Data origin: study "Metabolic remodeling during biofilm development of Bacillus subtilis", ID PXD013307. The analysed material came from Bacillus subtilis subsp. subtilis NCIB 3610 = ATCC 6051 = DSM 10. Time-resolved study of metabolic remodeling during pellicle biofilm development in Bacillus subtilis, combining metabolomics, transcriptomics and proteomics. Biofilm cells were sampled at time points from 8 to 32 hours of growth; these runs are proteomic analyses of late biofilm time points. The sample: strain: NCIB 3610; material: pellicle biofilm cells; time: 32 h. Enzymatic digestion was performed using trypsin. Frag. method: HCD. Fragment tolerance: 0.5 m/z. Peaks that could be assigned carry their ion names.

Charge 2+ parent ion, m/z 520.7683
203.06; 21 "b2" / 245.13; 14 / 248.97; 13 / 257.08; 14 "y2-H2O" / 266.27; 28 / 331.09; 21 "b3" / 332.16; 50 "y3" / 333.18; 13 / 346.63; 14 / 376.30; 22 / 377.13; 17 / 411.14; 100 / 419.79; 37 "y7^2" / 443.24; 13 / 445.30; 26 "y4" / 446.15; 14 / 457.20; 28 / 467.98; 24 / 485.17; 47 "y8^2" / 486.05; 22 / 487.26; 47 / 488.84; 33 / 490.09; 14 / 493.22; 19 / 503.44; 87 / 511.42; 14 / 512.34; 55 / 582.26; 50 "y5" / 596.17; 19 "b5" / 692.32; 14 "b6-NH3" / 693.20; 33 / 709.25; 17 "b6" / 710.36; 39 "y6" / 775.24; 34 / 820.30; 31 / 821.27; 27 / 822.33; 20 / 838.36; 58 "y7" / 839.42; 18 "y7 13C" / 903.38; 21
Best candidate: AMQQHLGQK (confidence 0.99)
Modified residues: none
Matched intensity: 36%
Backbone bonds with an ion: 6 of 8
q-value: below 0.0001
Source protein: Exodeoxyribonuclease 7 large subunit (xseA, P54521)
Organism: Bacillus subtilis